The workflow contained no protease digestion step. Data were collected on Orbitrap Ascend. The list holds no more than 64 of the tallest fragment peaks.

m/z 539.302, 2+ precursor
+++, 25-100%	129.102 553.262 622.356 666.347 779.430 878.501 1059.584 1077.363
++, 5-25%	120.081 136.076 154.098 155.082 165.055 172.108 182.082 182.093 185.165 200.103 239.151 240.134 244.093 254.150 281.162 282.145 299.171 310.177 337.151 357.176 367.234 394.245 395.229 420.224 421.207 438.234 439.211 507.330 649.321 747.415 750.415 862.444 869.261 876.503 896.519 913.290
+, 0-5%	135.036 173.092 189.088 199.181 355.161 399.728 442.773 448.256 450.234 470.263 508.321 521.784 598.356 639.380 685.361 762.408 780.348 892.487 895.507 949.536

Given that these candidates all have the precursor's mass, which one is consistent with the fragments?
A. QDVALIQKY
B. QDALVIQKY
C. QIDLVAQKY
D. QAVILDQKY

(D)

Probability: 99%
Peak identities: 136.076 -> imm. Y | 172.108 -> a2 | 182.082 -> y1 | 182.093 -> b2-H2O | 200.103 -> b2 | 244.093 -> internal DQ | 281.162 -> b3-H2O | 282.145 -> b3-NH3 | 299.171 -> b3 | 310.177 -> y2 | 357.176 -> internal LDQ | 394.245 -> b4-H2O | 395.229 -> b4-NH3 | 420.224 -> y3-H2O | 421.207 -> y3-NH3 | 438.234 -> y3 | 470.263 -> internal ILDQ | 507.330 -> b5-H2O | 553.262 -> y4 | 622.356 -> b6-H2O | 649.321 -> y5-NH3 | 666.347 -> y5 | 750.415 -> b7-H2O | 762.408 -> y6-NH3 | 779.430 -> y6 | 878.501 -> y7 | 896.519 -> b8 | 949.536 -> y8